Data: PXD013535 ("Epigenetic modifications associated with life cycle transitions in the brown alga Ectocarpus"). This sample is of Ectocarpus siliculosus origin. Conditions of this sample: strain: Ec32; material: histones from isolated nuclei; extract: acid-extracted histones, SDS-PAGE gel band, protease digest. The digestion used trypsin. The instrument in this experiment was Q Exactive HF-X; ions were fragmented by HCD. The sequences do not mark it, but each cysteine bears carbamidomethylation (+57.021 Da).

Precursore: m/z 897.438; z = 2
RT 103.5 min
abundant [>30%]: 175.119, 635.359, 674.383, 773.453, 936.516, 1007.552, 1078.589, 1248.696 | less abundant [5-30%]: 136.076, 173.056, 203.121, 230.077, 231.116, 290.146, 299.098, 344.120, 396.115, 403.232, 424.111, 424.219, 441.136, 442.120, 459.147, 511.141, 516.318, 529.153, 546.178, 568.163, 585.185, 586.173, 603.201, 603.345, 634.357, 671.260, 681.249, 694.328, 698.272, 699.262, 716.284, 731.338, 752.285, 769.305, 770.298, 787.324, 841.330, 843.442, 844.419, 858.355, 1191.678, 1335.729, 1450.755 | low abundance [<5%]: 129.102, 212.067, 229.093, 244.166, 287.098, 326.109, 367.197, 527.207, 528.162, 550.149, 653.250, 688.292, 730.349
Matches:
1) DGGNDSGLAAYVASLIDR, 99%
Monoisotopic mass: 1792.8592 Da | Cleavages seen: 16 of 17 | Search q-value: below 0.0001 | From protein: Glycolate Oxidase (GOX, D8LDI6) | Position in protein: 221-238 | Organism: Ectocarpus siliculosus | Order not shown by the fragments: D1-G2
Peak assignments:
1078.589 y10
1007.552 y9
936.516 y8
674.383 y6
773.453 y7
1248.696 y12
175.119 y1
603.345 y5
1335.729 y13
1191.678 y11
459.147 b5
403.232 y3
344.120 b4
230.077 b3
290.146 y2
1450.755 y14
136.076 imm Y
699.262 b8-NH3
716.284 b8
586.173 b7-NH3
516.318 y4
787.324 b9
770.298 b9-NH3
603.201 b7
585.185 b7-H2O
698.272 b8-H2O
858.355 b10
442.120 b5-NH3
529.153 b6-NH3
441.136 b5-H2O
173.056 b2
769.305 b9-H2O
841.330 b10-NH3
546.178 b6
688.292 a8
287.098 int(GND)
326.109 b4-H2O
212.067 b3-H2O
229.093 int(GGN)